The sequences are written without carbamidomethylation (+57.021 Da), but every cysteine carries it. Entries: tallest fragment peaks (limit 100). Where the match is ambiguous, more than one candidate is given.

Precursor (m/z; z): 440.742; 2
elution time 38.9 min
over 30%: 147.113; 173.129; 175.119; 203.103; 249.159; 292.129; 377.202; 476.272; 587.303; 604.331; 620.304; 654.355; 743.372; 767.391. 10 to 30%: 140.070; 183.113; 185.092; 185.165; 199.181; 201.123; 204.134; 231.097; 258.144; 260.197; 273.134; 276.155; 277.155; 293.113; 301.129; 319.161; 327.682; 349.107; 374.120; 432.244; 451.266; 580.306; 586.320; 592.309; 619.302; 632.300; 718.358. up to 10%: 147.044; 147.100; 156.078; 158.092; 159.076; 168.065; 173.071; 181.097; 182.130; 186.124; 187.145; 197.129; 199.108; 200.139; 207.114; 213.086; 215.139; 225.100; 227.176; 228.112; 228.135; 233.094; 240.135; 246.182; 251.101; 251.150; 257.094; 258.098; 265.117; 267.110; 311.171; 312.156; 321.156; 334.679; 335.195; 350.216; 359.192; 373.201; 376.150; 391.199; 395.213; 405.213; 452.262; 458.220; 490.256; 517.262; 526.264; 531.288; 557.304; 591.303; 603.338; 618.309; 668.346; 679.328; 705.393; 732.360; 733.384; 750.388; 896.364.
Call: IYQVTEK (confident, 99%)
Modifications: none; Formula: C40H65N9O13; Cleavages seen: 6 of 6; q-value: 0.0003; Observed mass: 879.469 Da
Fragment ions:
y1 147.11
a2 249.16
y2-H2O 258.14
y2 276.16
b2 277.16
y3-H2O 359.19
y3 377.20
int. YQV 391.20
b3 405.21
int. QVTE 458.22
y4 476.27
y5-H2O 586.32
y5-NH3 587.30
y5 604.33
y6 767.39

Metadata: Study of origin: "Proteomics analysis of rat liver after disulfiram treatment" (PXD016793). The sample under study is from Rattus norvegicus. Protease: trypsin. Recorded with HCD fragmentation (instrument: Q Exactive).